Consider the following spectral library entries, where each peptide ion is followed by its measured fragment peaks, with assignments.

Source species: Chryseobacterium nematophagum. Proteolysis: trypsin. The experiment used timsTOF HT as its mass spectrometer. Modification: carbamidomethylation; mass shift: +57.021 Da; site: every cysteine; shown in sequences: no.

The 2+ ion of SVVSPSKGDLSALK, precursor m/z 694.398
286.174 27 b3
355.203 12 b4-H2O
373.208 22 b4
531.353 21 y5
531.360 13
572.305 11
651.382 12
685.883 14 p-NH3^2
703.391 24
703.405 27 y7
756.389 11
756.405 10
831.497 23 y8
843.424 11
857.436 29 b9
869.474 28
918.528 45 y9
970.515 11 b10
1015.583 228 y10
1084.604 20 y11-H2O
1102.613 215 y11
1128.592 21 b12
1183.668 17 y12-H2O
1201.683 150 y12
1370.777 17
1387.704 16
1387.784 999 p
P(correct): 0.99

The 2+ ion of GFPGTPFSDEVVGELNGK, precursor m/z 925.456
256.129 23 int. PGT
318.180 16 y3
359.170 17 b4
415.196 15
431.265 19 y4
432.223 19 a5
432.231 15
442.208 21 b5-H2O
460.219 79 b5
560.305 21 y5
614.314 11
617.327 97 y6
675.302 14 int. PFSDEV
686.330 11 b7-H2O
702.310 16
716.387 14 y7
716.401 38
737.367 27 y14-H2O^2
746.369 22 y14^2
774.367 13
805.900 14
814.404 82 y16-H2O^2
814.422 13
815.462 28 y8
815.896 10
907.445 12
916.946 32 p-NH3^2
930.421 16
943.507 34
1029.491 15
1059.528 17 y10
1120.529 12
1121.497 18
1121.516 14
1134.500 15 b11
1146.564 25 y11
1215.567 11 b12-H2O
1233.568 18 b12
1293.631 21 y12
1372.656 14 y13-H2O
1390.688 324 y13
1491.748 23 y14
1548.762 12 y15
1627.799 151 y16-H2O
1645.811 999 y16
1831.876 67
1847.757 12
1847.945 16
1848.848 18
1849.897 412 p
P(correct): 0.99